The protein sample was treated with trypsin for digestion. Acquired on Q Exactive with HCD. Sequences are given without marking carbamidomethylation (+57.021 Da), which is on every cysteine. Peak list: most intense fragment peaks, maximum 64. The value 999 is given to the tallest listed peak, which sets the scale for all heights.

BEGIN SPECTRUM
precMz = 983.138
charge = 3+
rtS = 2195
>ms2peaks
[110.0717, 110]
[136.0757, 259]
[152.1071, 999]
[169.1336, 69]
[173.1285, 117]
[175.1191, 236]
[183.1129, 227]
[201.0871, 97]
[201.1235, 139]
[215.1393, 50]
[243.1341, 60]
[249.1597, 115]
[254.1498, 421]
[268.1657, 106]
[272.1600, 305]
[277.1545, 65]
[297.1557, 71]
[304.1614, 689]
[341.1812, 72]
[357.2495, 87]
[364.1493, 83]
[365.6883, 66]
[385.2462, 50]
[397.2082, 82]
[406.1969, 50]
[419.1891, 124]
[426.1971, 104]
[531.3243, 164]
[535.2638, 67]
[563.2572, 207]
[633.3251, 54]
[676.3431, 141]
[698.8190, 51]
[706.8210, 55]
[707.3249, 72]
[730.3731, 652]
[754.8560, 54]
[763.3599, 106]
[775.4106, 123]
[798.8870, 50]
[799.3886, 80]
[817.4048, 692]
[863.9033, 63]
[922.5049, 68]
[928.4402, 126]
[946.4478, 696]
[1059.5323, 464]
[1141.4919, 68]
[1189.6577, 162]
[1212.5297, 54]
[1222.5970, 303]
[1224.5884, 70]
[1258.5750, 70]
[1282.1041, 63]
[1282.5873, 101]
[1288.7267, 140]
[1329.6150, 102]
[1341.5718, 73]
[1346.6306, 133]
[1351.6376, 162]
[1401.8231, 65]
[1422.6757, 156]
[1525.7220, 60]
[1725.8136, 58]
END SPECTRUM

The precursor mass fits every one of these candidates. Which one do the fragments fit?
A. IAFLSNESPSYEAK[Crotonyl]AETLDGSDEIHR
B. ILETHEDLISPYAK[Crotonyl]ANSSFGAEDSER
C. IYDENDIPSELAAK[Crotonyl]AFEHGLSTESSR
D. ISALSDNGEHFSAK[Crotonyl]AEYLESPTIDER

The answer is D, ISALSDNGEHFSAK[Crotonyl]AEYLESPTIDER. Number of matched b and y ions: 2 for A, 2 for B, 2 for C and 20 for D.

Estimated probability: 0.99
Peak annotations:
175.1191	y1
304.1614	y2
419.1891	y3
633.3251	y5
730.3731	y6
365.6883	y6^2+
817.4048	y7
946.4478	y8
1059.5323	y9
1222.5970	y10
1351.6376	y11
1422.6757	y12
201.1235	b2
272.1600	b3
385.2462	b4
1258.5750	b12
1329.6150	b13
1525.7220	b14
798.8870	b15^2+
1725.8136	b16
799.3886	y7-H2O
928.4402	y8-H2O
183.1129	b2-H2O
254.1498	b3-H2O
754.8560	b14-NH3^2+
173.1285	a2
357.2495	a4
201.0871	int(AE)
215.1393	int(TI)
243.1341	int(LE)
249.1597	int(YL-CO)
268.1657	int(AK[Crotonyl])
277.1545	int(YL)
364.1493	int(AEY)
397.2082	int(K[Crotonyl]AE)
406.1969	int(EYL)
110.0717	immonium H
136.0757	immonium Y